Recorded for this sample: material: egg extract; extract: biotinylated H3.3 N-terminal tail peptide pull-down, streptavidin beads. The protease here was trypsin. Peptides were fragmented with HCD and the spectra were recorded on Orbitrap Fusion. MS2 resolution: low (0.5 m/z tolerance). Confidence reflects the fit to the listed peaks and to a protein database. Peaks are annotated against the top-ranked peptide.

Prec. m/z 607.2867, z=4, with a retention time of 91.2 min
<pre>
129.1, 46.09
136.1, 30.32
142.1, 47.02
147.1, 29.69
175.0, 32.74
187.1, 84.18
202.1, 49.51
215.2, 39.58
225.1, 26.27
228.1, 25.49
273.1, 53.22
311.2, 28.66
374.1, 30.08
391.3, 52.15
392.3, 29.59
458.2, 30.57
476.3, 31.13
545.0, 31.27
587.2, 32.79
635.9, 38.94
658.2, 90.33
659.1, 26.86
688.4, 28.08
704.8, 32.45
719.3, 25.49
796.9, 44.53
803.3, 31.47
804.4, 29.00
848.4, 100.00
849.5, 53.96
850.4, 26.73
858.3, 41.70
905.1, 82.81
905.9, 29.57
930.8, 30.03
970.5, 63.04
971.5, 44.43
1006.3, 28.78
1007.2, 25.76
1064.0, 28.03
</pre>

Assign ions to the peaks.
ion	m/z
y1-H2O	129.1
y1	147.1
a2	187.1
b2	215.2
y4	458.2
y5	587.2
y6	658.2
y6+i	659.1
y12^2	704.8
b13^2	719.3
y15^2	848.4
y8	858.3
y16^2	905.1
y17^2	970.5
y18^2	1006.3

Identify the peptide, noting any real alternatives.
- ITSNAMINACRDFMSLAESHSK 0.99